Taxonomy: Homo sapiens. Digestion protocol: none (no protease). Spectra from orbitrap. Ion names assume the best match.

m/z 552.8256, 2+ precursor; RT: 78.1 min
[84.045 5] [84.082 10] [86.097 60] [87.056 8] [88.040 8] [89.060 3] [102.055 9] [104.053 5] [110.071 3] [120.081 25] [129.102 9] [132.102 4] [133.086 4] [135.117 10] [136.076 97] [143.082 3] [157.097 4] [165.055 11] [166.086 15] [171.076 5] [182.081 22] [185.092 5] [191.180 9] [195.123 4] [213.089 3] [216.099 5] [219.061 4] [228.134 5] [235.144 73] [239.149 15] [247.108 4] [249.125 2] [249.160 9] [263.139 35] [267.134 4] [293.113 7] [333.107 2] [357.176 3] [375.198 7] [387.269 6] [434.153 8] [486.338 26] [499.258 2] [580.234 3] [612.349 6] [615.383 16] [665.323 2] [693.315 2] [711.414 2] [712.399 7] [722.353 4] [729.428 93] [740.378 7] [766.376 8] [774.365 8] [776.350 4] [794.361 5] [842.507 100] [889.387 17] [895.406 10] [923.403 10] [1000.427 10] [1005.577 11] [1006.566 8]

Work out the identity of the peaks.
y7 at 842.507 | imm Y at 136.076 | y6 at 729.428 | a2 at 235.144 | imm L/I at 86.097 | b2 at 263.139 | y4 at 486.338 | y5 at 615.383 | y8 at 1005.577 | imm E at 102.055 | imm N at 87.056 | y6-NH3 at 712.399 | y3 at 387.269 | imm E-H2O at 84.045 | internal IN at 228.134 | y1 at 132.102 | internal INE at 357.176 | y6-H2O at 711.414 | internal NEVR at 499.258

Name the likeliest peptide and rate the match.
* VYINEVRVI: 0.99

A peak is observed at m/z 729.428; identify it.
m/z 729.428 is identified as y6, representing the last 6 residues (NEVRVI), charge 1+.